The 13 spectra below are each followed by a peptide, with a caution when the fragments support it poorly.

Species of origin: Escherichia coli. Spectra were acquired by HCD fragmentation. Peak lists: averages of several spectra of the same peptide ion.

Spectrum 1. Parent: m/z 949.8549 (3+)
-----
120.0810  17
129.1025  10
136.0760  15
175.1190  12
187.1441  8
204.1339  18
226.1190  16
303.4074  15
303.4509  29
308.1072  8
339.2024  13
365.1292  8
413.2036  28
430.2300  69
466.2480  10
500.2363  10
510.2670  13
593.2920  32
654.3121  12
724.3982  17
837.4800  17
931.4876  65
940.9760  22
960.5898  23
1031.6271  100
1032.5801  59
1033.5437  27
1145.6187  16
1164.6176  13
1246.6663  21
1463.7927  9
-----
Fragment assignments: 204.1339 is y2 +GK, 430.2300 is y4 +PE, 593.2920 is y5 +Y, 931.4876 is y8 +PQI, 466.2480 is y8^2, 1145.6187 is y10 +IT, 1246.6663 is y11 +T, 960.5898 is b8, 1031.6271 is b9 +A, 129.1025 is y1-18, 413.2036 is y4-17, 120.0810 is b2-17^2, 226.1190 is int(PQ), 339.2024 is int(PQI), 500.2363 is int(PSLDS), 136.0760 is Imm-Y
Candidate: VRIYTLTLAPSLDSATITPQIYPEGK 0.90

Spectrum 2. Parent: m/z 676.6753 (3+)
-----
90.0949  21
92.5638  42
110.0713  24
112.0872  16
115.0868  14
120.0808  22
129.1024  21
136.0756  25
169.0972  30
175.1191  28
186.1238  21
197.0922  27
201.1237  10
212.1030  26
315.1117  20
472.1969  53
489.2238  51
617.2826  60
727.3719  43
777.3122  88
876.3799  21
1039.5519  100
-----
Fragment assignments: 175.1191 is y1 +R, 489.2238 is y4 +PNC, 617.2826 is y6 +GA, 777.3122 is y7 +C[Carbamidomethyl], 876.3799 is y8 +V, 1039.5519 is b10, 472.1969 is y4-17, 197.0922 is b2-17, 186.1238 is a2, 169.0972 is int(AP), 212.1030 is int(PN), 315.1117 is int(PNC), 112.0872 is Imm-R-17
Candidate: VNVGGDRLLDIVC[Carbamidomethyl]GAPNCR 0.90

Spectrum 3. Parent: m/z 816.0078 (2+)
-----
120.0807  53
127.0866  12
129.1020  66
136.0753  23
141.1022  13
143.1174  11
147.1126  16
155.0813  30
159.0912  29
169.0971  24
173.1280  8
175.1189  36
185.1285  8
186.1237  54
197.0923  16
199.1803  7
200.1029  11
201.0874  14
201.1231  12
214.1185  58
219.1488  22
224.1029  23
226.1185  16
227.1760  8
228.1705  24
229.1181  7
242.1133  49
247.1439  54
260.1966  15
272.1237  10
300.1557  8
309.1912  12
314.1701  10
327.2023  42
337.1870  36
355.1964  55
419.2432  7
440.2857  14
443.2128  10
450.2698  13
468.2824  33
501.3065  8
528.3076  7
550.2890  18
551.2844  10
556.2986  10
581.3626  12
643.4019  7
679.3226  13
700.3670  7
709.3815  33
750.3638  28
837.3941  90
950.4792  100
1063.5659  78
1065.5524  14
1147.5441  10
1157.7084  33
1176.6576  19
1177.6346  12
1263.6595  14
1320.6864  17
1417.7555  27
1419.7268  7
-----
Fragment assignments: 147.1126 is y1 +K, 260.1966 is y2 +L, 1157.7084 is y10, 643.4019 is y11^2 +K, 247.1439 is b2 +VF, 129.1020 is y1-18, 219.1488 is a2, 120.0807 is Imm-F, 159.0912 is Imm-W
Candidate: VFVKPFLGIAWLLK 0.90

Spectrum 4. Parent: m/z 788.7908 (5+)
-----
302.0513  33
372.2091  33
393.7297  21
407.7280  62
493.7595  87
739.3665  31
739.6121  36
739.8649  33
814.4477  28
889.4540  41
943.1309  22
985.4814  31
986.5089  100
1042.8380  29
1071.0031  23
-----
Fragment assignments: 889.4540 is y8, 986.5089 is y9 +P, 493.7595 is y9^2, 1042.8380 is y28^3, 372.2091 is b6^2, 814.4477 is b7 +A, 407.7280 is b7^2, 985.4814 is b26^3
Candidate: VHRVNHAPANAQEHEAARPSPQHQYQPPYASAQPR 0.60

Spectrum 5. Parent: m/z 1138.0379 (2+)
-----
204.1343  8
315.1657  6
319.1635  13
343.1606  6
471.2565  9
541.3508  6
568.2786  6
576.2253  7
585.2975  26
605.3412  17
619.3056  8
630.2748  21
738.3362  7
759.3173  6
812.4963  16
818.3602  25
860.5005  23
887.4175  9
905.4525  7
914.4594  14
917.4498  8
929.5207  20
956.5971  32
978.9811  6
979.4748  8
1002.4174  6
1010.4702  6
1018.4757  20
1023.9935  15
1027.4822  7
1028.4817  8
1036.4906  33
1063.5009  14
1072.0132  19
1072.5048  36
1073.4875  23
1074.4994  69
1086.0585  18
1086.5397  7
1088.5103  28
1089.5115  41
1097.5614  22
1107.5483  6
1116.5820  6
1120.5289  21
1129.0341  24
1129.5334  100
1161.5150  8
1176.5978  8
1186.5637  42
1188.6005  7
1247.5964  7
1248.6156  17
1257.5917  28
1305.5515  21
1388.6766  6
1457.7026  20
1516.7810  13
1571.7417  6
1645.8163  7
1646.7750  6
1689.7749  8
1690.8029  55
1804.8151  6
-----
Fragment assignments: 204.1343 is y2 +GK, 319.1635 is y3 +D, 1248.6156 is y12, 1690.8029 is y17, 1804.8151 is y18 +N, 1023.9935 is y20^2 +NK, 1088.5103 is y21^2 +E, 343.1606 is b3 +VEN, 471.2565 is b4 +K, 585.2975 is b5 +N, 1027.4822 is b10, 619.3056 is b12^2 +PI, 978.9811 is b19^2, 1036.4906 is b20^2 +D, 568.2786 is b5-17, 1010.4702 is b10-17, 1107.5483 is b11-17, 315.1657 is a3, 1129.0341 is precursor-18^2, 1129.5334 is precursor-17^2, 979.4748 is b19^2 13C, 1028.4817 is b10 13C
Candidate: VENKNPGNSSPITSESN[Deamidated]TVDGK 0.55; alternatively VENKNPGN[Deamidated]SSPITSESNTVDGK 0.35

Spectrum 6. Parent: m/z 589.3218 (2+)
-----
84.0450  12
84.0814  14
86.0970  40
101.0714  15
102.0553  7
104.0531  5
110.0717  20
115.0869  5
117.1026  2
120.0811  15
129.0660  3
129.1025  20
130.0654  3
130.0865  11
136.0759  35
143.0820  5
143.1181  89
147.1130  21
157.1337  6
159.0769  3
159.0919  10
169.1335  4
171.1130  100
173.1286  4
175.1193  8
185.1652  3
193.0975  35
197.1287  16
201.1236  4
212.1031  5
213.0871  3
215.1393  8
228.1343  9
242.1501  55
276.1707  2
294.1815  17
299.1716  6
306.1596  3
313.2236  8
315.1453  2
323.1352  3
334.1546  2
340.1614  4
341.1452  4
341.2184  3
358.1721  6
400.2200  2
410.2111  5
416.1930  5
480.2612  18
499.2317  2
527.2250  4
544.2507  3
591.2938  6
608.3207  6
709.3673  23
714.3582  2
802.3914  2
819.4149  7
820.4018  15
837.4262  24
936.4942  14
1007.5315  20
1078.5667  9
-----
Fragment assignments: 147.1130 is y1 +K, 294.1815 is y2 +F, 480.2612 is y3 +W, 608.3207 is y4 +Q, 709.3673 is y5 +T, 837.4262 is y6 +Q, 936.4942 is y7 +V, 1007.5315 is y8 +A, 1078.5667 is y9 +A, 171.1130 is b2 +VA, 242.1501 is b3 +A, 341.2184 is b4 +V, 129.1025 is y1-18, 130.0865 is y1-17, 276.1707 is y2-18, 591.2938 is y4-17, 819.4149 is y6-18, 820.4018 is y6-17, 410.2111 is y6-18^2, 143.1181 is a2, 313.2236 is a4, 115.0869 is int(AA-28), 143.0820 is int(AA), 228.1343 is int(VQ), 299.1716 is int(AVQ), 306.1596 is int(WF-28), 315.1453 is int(QW), 334.1546 is int(WF), 340.1614 is int(QTQ-18), 358.1721 is int(QTQ), 400.2200 is int(AVQT), 416.1930 is int(TQW), 544.2507 is int(QTQW), 84.0450 is Imm-Q-17, 84.0814 is Imm-K-17, 101.0714 is Imm-Q, 120.0811 is Imm-F, 159.0919 is Imm-W
Candidate: VAAVQTQWFK 0.99

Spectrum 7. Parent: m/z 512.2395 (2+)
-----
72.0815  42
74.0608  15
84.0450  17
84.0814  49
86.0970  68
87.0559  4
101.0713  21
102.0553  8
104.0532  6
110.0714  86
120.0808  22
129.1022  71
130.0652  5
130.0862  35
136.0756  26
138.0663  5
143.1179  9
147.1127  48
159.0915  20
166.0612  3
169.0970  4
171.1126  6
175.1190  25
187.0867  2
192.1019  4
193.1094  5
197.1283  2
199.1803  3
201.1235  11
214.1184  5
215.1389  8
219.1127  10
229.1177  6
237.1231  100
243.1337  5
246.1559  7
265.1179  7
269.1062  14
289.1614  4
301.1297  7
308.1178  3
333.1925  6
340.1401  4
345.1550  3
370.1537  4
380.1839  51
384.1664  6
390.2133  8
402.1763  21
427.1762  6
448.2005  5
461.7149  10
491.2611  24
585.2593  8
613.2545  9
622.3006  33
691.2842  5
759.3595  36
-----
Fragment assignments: 147.1127 is y1 +K, 333.1925 is y2 +W, 390.2133 is y3 +G, 491.2611 is y4 +T, 622.3006 is y5 +M, 759.3595 is y6 +H, 380.1839 is y6^2, 461.7149 is y7^2 +Y, 265.1179 is b2 +TY, 402.1763 is b3 +H, 691.2842 is b6 +MTG, 129.1022 is y1-18, 130.0862 is y1-17, 384.1664 is b3-18, 74.0608 is a1, 237.1231 is a2, 269.1062 is int(HM), 301.1297 is int(YH), 345.1550 is int(TGW), 370.1537 is int(HMT), 427.1762 is int(HMTG), 84.0814 is Imm-K-17, 104.0532 is Imm-M, 110.0714 is Imm-H, 136.0756 is Imm-Y, 159.0915 is Imm-W
Candidate: TYHMTGWK 0.99

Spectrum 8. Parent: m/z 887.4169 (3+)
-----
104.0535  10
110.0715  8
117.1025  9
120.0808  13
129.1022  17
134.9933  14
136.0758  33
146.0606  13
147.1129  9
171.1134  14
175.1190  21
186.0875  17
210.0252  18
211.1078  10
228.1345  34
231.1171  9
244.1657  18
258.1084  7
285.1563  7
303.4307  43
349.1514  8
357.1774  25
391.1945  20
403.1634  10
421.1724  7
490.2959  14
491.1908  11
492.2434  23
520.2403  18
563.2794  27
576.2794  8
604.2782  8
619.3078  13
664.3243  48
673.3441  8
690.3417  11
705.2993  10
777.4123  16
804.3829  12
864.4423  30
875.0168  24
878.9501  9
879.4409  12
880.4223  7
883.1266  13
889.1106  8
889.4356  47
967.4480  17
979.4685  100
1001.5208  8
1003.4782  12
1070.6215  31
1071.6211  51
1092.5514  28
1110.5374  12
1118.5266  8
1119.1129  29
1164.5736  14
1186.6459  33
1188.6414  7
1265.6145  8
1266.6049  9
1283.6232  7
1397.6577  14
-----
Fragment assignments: 175.1190 is y1 +R, 391.1945 is y3 +SE, 492.2434 is y4 +T, 563.2794 is y5 +A, 664.3243 is y6 +T, 777.4123 is y7 +L, 864.4423 is y8 +S, 979.4685 is y9 +D, 1092.5514 is y10 +I, 228.1345 is b2 +VQ, 357.1774 is b3 +E, 520.2403 is b4 +Y, 619.3078 is b5 +V, 690.3417 is b6 +A, 211.1078 is b2-17, 403.1634 is int(QEY-18), 421.1724 is int(QEY), 136.0758 is Imm-Y
Candidate: VQEYVAN[Deamidated]YIN[Deamidated]ADWIDSLTATSER 0.99

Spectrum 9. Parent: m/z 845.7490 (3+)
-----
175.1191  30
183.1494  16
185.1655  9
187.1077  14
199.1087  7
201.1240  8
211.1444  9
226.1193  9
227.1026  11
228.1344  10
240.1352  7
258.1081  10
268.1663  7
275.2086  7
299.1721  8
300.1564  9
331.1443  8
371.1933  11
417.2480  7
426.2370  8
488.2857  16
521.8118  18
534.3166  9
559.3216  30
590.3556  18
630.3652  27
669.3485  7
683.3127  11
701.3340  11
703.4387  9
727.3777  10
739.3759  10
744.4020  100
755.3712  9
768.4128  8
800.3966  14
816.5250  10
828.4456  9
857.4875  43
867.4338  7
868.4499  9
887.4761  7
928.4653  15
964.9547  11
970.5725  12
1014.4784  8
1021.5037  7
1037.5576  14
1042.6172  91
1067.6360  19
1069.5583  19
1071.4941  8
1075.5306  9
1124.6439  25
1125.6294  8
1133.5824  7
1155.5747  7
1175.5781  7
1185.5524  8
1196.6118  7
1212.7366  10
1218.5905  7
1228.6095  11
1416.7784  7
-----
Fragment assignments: 275.2086 is y2 +KK, 590.3556 is y5 +SEV, 703.4387 is y6 +I, 816.5250 is y7 +L, 1042.6172 is y9 +PE, 521.8118 is y9^2, 1212.7366 is y11 +GL, 1416.7784 is y13 +GM[Oxidation], 1218.5905 is y22^2, 187.1077 is b2 +VS, 226.1193 is b3-18, 268.1663 is int(GLP), 669.3485 is int(PELISE)
Candidate: VSGGSYEYFEGM[Oxidation]GLPELISEVKK 0.90

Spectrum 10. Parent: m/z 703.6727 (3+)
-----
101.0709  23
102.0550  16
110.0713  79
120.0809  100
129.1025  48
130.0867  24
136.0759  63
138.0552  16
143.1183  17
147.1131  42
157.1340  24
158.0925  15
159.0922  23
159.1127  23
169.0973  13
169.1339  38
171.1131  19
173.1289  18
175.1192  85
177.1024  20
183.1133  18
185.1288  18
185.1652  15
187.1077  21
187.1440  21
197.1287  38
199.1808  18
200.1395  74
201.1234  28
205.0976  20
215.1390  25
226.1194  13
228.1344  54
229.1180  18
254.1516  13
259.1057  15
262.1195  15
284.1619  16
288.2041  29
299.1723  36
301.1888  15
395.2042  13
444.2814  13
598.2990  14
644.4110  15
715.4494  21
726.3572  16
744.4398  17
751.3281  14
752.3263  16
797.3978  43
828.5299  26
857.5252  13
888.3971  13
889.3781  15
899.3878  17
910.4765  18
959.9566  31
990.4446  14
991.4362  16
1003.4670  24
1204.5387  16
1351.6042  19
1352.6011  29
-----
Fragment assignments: 175.1192 is y1 +R, 598.2990 is y4 +EFF, 726.3572 is y5 +Q, 797.3978 is y6 +A, 910.4765 is y7 +L, 201.1234 is b2 +VT, 395.2042 is b4 +GH, 899.3878 is b8, 158.0925 is y1-17, 183.1133 is b2-18, 173.1289 is a2, 101.0709 is Imm-Q, 102.0550 is Imm-E, 110.0713 is Imm-H, 120.0809 is Imm-F, 136.0759 is Imm-Y
Candidate: VTGHPEYDAQTLAQEFFR 0.90

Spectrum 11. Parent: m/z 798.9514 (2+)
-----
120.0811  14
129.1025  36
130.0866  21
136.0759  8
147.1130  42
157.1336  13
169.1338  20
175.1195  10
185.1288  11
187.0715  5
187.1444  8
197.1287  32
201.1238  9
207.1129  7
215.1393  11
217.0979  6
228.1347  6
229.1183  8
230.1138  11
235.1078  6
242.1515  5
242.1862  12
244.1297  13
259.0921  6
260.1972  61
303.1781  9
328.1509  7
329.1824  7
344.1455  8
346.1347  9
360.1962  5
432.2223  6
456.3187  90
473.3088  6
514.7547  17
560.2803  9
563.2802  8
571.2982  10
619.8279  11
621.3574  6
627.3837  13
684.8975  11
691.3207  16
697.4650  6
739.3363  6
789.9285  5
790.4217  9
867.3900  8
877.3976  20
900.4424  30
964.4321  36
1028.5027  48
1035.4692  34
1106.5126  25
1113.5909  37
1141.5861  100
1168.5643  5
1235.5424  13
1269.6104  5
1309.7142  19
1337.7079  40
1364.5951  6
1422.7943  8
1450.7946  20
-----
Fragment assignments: 147.1130 is y1 +K, 260.1972 is y2 +L, 456.3187 is y4 +PV, 697.4650 is y6 +QI, 627.3837 is y11^2, 684.8975 is y12^2 +D, 229.1183 is b2 +VE, 344.1455 is b3 +D, 900.4424 is b8, 1028.5027 is b9 +Q, 514.7547 is b9^2, 1141.5861 is b10 +I, 571.2982 is b10^2, 619.8279 is b11^2 +P, 1337.7079 is b12 +V, 1450.7946 is b13 +L, 129.1025 is y1-18, 130.0866 is y1-17, 242.1862 is y2-18, 201.1238 is a2, 1113.5909 is a10, 1309.7142 is a12, 1422.7943 is a13, 169.1338 is int(PV-28), 187.0715 is int(AD), 187.1444 is int(IT-28), 197.1287 is int(PV), 215.1393 is int(IT), 242.1515 is int(QI)
Candidate: VEDITRADQIPVLK 0.99

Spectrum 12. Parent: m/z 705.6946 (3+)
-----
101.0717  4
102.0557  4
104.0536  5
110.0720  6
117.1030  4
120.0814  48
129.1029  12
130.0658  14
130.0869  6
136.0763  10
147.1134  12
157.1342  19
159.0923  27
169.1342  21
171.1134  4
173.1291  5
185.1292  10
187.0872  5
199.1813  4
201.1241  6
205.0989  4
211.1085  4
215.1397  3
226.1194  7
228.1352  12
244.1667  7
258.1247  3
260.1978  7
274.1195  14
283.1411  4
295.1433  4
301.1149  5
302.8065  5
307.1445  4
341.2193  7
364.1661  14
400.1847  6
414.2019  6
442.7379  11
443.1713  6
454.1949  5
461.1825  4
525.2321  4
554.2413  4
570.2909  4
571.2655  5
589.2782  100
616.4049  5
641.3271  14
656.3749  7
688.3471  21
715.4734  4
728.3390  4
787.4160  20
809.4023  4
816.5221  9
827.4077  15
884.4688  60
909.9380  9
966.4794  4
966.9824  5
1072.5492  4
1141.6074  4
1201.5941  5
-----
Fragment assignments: 147.1134 is y1 +K, 307.1445 is y2 +C[Carbamidomethyl], 364.1661 is y3 +G, 589.2782 is y5 +PQ, 295.1433 is y5^2, 688.3471 is y6 +V, 787.4160 is y7 +V, 884.4688 is y8 +P, 442.7379 is y8^2, 1141.6074 is y11 +GSL, 228.1352 is b2 +VQ, 400.1847 is b4 +GD, 570.2909 is b6 +VA, 641.3271 is b7 +A, 827.4077 is b8 +W, 129.1029 is y1-18, 130.0869 is y1-17, 211.1085 is b2-17, 809.4023 is b8-18, 171.1134 is int(VA), 173.1291 is int(SL-28), 201.1241 is int(SL), 205.0989 is int(FG), 226.1194 is int(PQ), 258.1247 is int(AW), 283.1411 is int(PQG), 301.1149 is int(QGD), 443.1713 is int(PQGC[Carbamidomethyl]), 101.0717 is Imm-Q, 120.0814 is Imm-F, 159.0923 is Imm-W
Candidate: VQGDVAAWFGSLPVVPQGC[Carbamidomethyl]K 0.99

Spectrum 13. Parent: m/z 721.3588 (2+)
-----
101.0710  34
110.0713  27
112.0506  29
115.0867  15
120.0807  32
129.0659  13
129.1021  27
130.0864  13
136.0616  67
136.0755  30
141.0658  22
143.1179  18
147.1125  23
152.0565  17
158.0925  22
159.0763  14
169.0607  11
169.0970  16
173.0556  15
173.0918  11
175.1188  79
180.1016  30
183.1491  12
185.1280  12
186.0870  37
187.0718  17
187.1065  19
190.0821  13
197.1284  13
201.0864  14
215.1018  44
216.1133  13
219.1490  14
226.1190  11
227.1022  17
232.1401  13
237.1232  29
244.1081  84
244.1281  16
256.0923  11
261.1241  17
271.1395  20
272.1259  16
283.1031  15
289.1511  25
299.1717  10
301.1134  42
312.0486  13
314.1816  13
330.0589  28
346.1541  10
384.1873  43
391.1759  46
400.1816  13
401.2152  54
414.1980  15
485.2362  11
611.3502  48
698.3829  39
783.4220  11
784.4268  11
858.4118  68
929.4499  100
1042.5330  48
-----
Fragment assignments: 175.1188 is y1 +R, 401.2152 is y3 +PE, 611.3502 is y5 +PL, 698.3829 is y6 +S, 858.4118 is y7 +C[Carbamidomethyl], 929.4499 is y8 +A, 1042.5330 is y9 +L, 215.1018 is b2 +VD, 272.1259 is b3 +G, 400.1816 is b4 +Q, 158.0925 is y1-17, 384.1873 is y3-17, 187.1065 is a2, 244.1281 is a3, 299.1717 is int(GQL), 301.1134 is int(DGQ), 414.1980 is int(DGQL), 101.0710 is Imm-Q
Candidate: VDGQLAC[Carbamidomethyl]SPLPER 0.99